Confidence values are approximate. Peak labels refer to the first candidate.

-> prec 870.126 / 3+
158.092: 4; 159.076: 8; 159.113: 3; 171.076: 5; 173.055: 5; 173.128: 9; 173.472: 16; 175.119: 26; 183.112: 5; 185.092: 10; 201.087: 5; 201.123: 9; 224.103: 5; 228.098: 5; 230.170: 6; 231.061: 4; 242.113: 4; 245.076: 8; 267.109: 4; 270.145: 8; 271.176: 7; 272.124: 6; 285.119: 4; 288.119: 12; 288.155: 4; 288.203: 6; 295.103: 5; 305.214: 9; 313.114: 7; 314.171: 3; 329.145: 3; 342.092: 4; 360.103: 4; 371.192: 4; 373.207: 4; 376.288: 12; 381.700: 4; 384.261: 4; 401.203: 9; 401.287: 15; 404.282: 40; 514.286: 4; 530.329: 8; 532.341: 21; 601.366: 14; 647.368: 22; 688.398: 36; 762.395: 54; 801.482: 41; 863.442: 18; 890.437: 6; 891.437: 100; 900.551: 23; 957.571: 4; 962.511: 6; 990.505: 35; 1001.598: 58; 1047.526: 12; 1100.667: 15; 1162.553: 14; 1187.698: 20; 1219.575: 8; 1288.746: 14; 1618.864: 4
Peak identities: 175.12 -> y1, 288.20 -> y2, 401.29 -> y3, 530.33 -> y4, 601.37 -> y5, 688.40 -> y6, 801.48 -> y7, 900.55 -> y8, 1001.60 -> y9, 1100.67 -> y10, 1187.70 -> y11, 1288.75 -> y12, 1618.86 -> y16, 404.28 -> b1, 532.34 -> b2, 647.37 -> b3, 762.40 -> b4, 891.44 -> b5, 990.51 -> b6, 1047.53 -> b7, 1162.55 -> b8, 1219.58 -> b9, 158.09 -> y1-NH3, 271.18 -> y2-NH3, 384.26 -> y3-NH3, 376.29 -> a1, 863.44 -> a5, 962.51 -> a6, 159.08 -> internal GT, 173.06 -> internal GD, 173.13 -> internal VT-CO, 183.11 -> internal VT-H2O, 201.09 -> internal AE, 201.12 -> internal VT, 231.06 -> internal DD, 245.08 -> internal DE, 270.15 -> internal TSV-H2O, 272.12 -> internal VGD, 288.12 -> internal SAE, 288.16 -> internal TSV, 314.17 -> internal AEL, 329.15 -> internal VGDG, 342.09 -> internal DDE-H2O, 360.10 -> internal DDE, 401.20 -> internal LSAE, 305.21 -> intact tag
Putative peptide: [iTRAQ8plex]-VQDDEVGDGTTSVTVLSAELLR (99%)
Modifications: an iTRAQ 8-plex tag on the N-terminus
Chemical formula: C103[13C]7H186N29[15N]O42
Intensity explained: 88%
Bonds covered: 21 of 21
Protein's organism: Saccharomyces cerevisiae
Order not shown by the fragments: none

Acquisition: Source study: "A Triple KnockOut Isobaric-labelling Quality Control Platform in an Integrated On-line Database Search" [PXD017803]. The biological material was derived from Saccharomyces cerevisiae. Cleavage enzyme: trypsin. Fragmentation: HCD.